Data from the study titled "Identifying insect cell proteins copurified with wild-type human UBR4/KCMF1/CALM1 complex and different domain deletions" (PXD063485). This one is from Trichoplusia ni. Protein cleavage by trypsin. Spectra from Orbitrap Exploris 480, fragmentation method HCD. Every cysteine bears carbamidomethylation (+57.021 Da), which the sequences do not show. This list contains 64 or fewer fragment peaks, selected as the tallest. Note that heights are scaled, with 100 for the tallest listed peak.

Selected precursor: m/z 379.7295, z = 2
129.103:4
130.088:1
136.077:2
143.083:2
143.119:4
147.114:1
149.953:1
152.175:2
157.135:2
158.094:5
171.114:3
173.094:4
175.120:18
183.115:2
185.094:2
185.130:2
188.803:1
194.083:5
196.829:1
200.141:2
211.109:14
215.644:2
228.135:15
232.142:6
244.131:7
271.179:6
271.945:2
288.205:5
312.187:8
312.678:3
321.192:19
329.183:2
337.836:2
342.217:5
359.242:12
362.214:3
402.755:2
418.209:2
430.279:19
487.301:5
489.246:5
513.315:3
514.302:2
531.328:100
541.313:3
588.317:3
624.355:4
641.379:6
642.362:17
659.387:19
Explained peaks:
* 175.12 = y1 +R
* 288.21 = y2 +L
* 359.24 = y3 +A
* 430.28 = y4 +A
* 215.64 = y4++
* 531.33 = y5 +T
* 659.39 = y6 +Q
* 228.14 = b2 +VQ
* 329.18 = b3 +T
* 158.09 = y1-NH3
* 271.18 = y2-NH3
* 342.22 = y3-NH3
* 513.32 = y5-H2O
* 514.30 = y5-NH3
* 641.38 = y6-H2O
* 642.36 = y6-NH3
* 321.19 = y6-H2O++
* 211.11 = b2-NH3
* 200.14 = a2
* 143.08 = int(AA)
* 157.14 = int(AL-CO)
* 173.09 = int(TA)
* 185.13 = int(AL)
* 244.13 = int(TAA)
ID: VQTAALR
Certainty: 0.99
Modifications: none | Precursor mass error: -0.3 ppm | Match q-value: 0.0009 | From protein: Importin subunit alpha (LOC113493033, A0A7E5VE87) | Protein positions: 297-303 | Residues whose order the peaks leave open: none